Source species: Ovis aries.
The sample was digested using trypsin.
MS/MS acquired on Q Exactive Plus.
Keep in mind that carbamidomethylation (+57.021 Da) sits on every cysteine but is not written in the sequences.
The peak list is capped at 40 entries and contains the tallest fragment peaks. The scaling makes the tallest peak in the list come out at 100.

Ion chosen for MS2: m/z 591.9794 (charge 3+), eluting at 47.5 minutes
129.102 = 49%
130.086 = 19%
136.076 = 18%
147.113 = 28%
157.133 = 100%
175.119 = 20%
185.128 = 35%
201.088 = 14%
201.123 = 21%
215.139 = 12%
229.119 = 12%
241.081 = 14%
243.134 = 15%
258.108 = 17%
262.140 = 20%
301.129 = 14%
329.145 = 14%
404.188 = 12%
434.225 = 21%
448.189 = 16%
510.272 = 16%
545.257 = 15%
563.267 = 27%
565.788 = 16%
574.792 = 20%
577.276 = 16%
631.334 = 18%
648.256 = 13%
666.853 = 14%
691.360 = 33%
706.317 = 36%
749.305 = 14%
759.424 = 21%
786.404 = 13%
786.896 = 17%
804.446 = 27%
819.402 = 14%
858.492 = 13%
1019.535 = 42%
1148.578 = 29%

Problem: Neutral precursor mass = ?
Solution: A neutral mass of 1772.916 Da follows from (m/z − 1.00728) × 3.

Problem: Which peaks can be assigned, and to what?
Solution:
147.113  y1 +K
262.140  y2 +D
434.225  y4 +TA
563.267  y5 +E
691.360  y6 +K
804.446  y7 +L
1019.535  y9 +SQ
510.272  y9++
1148.578  y10 +E
574.792  y10++
631.334  y11++ +L
666.853  y12++ +A
185.128  b2 +AL
129.102  y1-H2O
130.086  y1-NH3
545.257  y5-H2O
565.788  y10-H2O++
786.404  y14-H2O++
786.896  y14-NH3++
157.133  a2
201.088  int EA
215.139  int LE-CO
243.134  int LE
258.108  int QE
329.145  int QEA

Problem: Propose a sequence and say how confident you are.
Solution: ALQEALESQLKETADK
Confidence in the match: secure, 99%